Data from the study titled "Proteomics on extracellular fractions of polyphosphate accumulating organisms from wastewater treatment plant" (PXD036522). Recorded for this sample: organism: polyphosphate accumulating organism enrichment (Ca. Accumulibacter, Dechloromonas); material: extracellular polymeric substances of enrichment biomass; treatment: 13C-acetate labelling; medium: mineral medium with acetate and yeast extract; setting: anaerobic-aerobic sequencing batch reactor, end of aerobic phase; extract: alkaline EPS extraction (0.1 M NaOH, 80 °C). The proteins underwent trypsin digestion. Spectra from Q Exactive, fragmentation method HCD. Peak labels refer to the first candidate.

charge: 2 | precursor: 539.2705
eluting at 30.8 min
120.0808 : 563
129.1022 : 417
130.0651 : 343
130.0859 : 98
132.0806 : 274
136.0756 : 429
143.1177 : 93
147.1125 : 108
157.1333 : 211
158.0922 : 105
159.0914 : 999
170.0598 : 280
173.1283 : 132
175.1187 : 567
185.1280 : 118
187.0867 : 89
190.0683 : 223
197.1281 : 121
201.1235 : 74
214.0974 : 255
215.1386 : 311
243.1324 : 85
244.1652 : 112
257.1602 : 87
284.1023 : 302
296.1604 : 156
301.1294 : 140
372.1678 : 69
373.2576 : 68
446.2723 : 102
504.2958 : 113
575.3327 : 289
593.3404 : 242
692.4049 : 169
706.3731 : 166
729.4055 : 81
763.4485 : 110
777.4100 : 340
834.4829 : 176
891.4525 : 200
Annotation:
- y1-NH3, 158.0922
- immonium W, 159.0914
- y1, 175.1187
- y2-NH3, 257.1602
- b2-NH3, 284.1023
- b2, 301.1294
- b3, 372.1678
- y3, 373.2576
- y4, 504.2958
- y5, 575.3327
- y6, 706.3731
- y7, 777.4100
- y8, 891.4525
Putative peptide: WNAMAMVVR
Match confidence: high
Also possible: none found
Mods: none | Elemental formula: C47H76N14O11S2 | Mass error: +0.5 ppm | Matched intensity: 39% | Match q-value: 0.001 | Observed mass: 1076.526 Da